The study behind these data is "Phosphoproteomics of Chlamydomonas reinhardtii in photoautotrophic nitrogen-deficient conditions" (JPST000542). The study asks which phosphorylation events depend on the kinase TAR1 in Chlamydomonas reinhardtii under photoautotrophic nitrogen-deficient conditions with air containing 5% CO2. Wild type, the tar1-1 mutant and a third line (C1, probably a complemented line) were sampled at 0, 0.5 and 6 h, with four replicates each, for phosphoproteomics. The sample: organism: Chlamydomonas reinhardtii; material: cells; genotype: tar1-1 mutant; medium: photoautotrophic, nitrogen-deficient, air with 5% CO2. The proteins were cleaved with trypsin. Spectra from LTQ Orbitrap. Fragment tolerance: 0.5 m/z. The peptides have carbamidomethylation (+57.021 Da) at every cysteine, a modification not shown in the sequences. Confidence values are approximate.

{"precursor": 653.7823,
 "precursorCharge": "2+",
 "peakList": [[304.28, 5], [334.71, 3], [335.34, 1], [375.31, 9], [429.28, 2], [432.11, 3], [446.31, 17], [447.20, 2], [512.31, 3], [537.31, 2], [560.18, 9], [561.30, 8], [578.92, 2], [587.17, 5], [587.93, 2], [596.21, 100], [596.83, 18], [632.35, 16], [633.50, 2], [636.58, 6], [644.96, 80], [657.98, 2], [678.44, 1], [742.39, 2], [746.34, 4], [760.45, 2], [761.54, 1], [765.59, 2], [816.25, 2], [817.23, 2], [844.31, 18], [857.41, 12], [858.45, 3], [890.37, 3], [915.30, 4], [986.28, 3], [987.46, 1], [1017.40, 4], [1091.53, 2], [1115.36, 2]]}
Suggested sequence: QGPS(ph)PQWAAER (99%)
PTMs: phosphorylation on S4
Intensity explained: 50%
Backbone bonds with an ion: 6 of 10
Peak assignments:
y(2)	304.28
y(3)	375.31
b(4)-H2O	432.11
y(4)	446.31
y(4) iso1	447.20
y(9)-H3PO4²⁺	512.31
y(5)	632.35
y(5) iso1	633.50
prec-H2O²⁺	644.96
y(6)-H2O	742.39
y(6)	760.45
y(6) iso1	761.54
b(7)-NH3	844.31
y(7)	857.41
y(7) iso1	858.45
b(8)-NH3	915.30
b(10)-NH3	1115.36